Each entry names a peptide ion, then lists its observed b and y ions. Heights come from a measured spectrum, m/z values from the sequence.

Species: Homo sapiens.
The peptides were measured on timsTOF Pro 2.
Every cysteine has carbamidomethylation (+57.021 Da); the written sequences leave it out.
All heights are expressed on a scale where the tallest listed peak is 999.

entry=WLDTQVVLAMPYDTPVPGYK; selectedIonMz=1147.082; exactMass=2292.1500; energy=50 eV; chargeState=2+
300.171;124 "b2"
310.176;145 "y2"
367.198;121 "y3"
415.198;118 "b3"
464.250;640 "y4"
516.245;234 "b4"
563.319;212 "y5"
644.304;645 "b5"
660.372;310 "y6"
743.372;627 "b6"
761.419;236 "y7"
842.441;669 "b7"
876.446;171 "y8"
955.525;634 "b8"
1026.562;673 "b9"
1039.510;112 "y9"
1136.562;999 "y10"
1157.602;354 "b10"
1254.655;65 "b11"
1267.603;532 "y11"
1338.640;301 "y12"
1417.718;37 "b12"
1451.724;166 "y13"
1532.745;39 "b13"
1550.792;220 "y14"
1633.793;74 "b14"
1649.861;110 "y15"
END

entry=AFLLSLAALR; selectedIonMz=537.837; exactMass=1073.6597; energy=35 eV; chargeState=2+
219.113;210 "b2"
332.197;129 "b3"
359.240;148 "y3"
430.277;129 "y4"
445.281;117 "b4"
532.313;64 "b5"
543.361;115 "y5"
630.393;999 "y6"
716.434;77 "b7"
743.477;595 "y7"
856.561;285 "y8"
1003.630;120 "y9"
END

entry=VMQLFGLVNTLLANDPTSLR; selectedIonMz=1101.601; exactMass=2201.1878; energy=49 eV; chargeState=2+
359.175;306 "b3"
472.259;787 "b4"
573.336;532 "y5"
619.327;503 "b5"
676.349;394 "b6"
688.362;489 "y6"
789.433;503 "b7"
802.405;685 "y7"
873.442;467 "y8"
986.527;211 "y9"
1002.544;438 "b9"
1103.592;999 "b10"
1314.701;561 "y12"
END

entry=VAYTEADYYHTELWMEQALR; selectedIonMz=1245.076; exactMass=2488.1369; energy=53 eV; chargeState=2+
435.224;99 "b4"
487.299;702 "y4"
616.341;702 "y5"
747.382;648 "y6"
750.330;999 "b7"
913.394;461 "b8"
1213.516;99 "b10"
1276.635;670 "y10"
END

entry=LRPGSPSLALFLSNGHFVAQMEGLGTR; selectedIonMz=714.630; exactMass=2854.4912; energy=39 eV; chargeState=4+
270.192;159 "b2"
276.167;202 "y2"
333.188;119 "y3"
348.195;202 "b7^2"
404.737;330 "b8^2"
424.267;145 "b4"
440.256;736 "b9^2"
446.221;410 "y8^2"
446.272;365 "y4"
496.798;116 "b10^2"
503.294;344 "y5"
511.299;382 "b5"
570.332;233 "b11^2"
632.336;607 "y6"
670.390;180 "b13^2"
673.338;287 "y12^2"
695.383;999 "b7"
701.848;104 "y13^2"
727.412;74 "b14^2"
758.870;444 "y14^2"
763.377;942 "y7"
802.386;403 "y15^2"
808.468;403 "b8"
824.452;169 "b16^2"
858.928;581 "y16^2"
879.505;740 "b9"
891.435;311 "y8"
897.986;197 "b17^2"
932.462;318 "y17^2"
947.520;223 "b18^2"
962.472;173 "y9"
983.039;152 "b19^2"
989.004;330 "y18^2"
992.589;361 "b10"
1047.068;95 "b20^2"
1061.541;337 "y10"
1081.065;147 "y20^2"
1112.588;107 "b21^2"
1124.581;130 "y21^2"
1139.657;199 "b11"
1205.620;102 "b23^2"
1208.609;240 "y11"
1216.623;104 "y23^2"
1339.773;59 "b13"
1402.690;102 "y13"
1516.733;116 "y14"
END

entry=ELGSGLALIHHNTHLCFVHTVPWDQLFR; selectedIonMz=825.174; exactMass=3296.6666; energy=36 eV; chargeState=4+
243.134;344 "b2"
300.155;621 "b3"
387.187;638 "b4"
435.271;440 "y3"
444.209;762 "b5"
481.248;610 "y7^2"
557.293;598 "b6"
563.330;316 "y4"
621.833;536 "b12^2"
628.330;469 "b7"
649.836;406 "y10^2"
672.357;401 "b13^2"
678.357;384 "y5"
741.414;570 "b8"
797.428;51 "b15^2"
864.436;231 "y6"
909.461;615 "y14^2"
950.978;536 "b17^2"
961.489;999 "y7"
977.991;367 "y15^2"
1000.512;739 "b18^2"
1028.515;587 "y16^2"
1060.557;491 "y8"
1069.042;536 "b19^2"
1085.536;305 "y17^2"
1128.616;700 "b11"
1154.066;440 "y18^2"
1161.605;215 "y9"
1169.100;401 "b21^2"
1279.137;333 "y20^2"
1298.664;124 "y10"
1397.732;130 "y11"
END

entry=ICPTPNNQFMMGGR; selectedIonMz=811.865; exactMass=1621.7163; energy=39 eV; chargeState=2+
274.122;639 "b2"
289.162;999 "y3"
420.202;582 "y4"
472.222;341 "b4"
551.243;354 "y5"
569.275;576 "b5"
683.318;322 "b6"
698.311;563 "y6"
826.370;455 "y7"
940.413;480 "y8"
1054.456;259 "y9"
1072.488;297 "b9"
1151.508;873 "y10"
1252.556;373 "y11"
1349.609;557 "y12"
1509.640;417 "y13"
END

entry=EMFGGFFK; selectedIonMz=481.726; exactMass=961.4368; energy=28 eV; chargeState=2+
261.090;159 "b2"
294.181;336 "y2"
441.250;177 "y3"
498.271;675 "y4"
555.293;254 "y5"
669.270;117 "b6"
702.361;999 "y6"
833.401;90 "y7"
END